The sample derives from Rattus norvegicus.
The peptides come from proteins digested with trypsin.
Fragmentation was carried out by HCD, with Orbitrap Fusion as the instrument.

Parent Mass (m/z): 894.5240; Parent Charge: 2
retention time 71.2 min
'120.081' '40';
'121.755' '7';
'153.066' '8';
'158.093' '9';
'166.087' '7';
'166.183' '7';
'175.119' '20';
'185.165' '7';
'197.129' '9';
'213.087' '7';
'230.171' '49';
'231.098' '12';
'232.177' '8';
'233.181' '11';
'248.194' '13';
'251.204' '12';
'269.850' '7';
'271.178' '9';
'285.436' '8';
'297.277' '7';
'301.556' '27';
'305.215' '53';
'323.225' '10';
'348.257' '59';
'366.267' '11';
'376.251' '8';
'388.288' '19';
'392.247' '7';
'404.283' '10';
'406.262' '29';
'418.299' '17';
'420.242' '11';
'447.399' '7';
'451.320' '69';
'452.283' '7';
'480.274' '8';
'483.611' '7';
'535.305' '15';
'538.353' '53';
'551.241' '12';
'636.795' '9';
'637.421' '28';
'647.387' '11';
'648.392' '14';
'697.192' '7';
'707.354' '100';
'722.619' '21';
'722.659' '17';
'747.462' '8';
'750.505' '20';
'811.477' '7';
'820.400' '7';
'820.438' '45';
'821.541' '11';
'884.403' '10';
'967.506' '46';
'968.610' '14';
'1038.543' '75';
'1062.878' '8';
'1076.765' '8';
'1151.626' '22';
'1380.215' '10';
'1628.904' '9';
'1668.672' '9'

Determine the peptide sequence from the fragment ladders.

Precursor: m/z 894.5240; charge: 2+; neutral mass: 1787.033 Da.

y ions in order from the C-terminus, measured from water plus a proton (19.018):
y1 451.320: +432.302 = K(+304.21)
y2 538.353: +87.033 = S
y3 637.421: +99.068 = V
y4 750.505: +113.084 = L/I
y5 821.541: +71.036 = A
y6 968.610: +147.069 = F
Gap between the last y ion and the whole peptide (MH+): 819.43 = an unresolved gap

Starting from a proton (1.007), the b series reads from the N-terminus:
b1 406.262: +405.255 = T with the terminal +304.21
b2 535.305: +129.043 = E
b4 707.354: +172.049 = possibly D + G (order not shown)
b5 820.438: +113.084 = L/I
b6 967.506: +147.068 = F
b7 1038.543: +71.037 = A
b8 1151.626: +113.083 = L/I
Taking water and the last b ion from MH+ leaves 618.40 = an unresolved gap

Putting the steps together: [TMTpro]-TE{172.049}LFALVSK[TMTpro]. This is not a full sequence. L is written for L/I.

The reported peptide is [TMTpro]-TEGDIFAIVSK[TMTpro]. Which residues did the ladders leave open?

The gap of 172.049 is GD, calculated 172.048.
The peptide's calculated mass is 1787.033 Da.

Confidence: high
Assigned peaks:
imm. F 120.081
cleaved tag 305.215
b1 406.262
y1 451.320
b2 535.305
y2 538.353
y3 637.421
b4 707.354
y4 750.505
b5 820.438
y5 821.541
b6 967.506
y6 968.610
b7 1038.543
b8 1151.626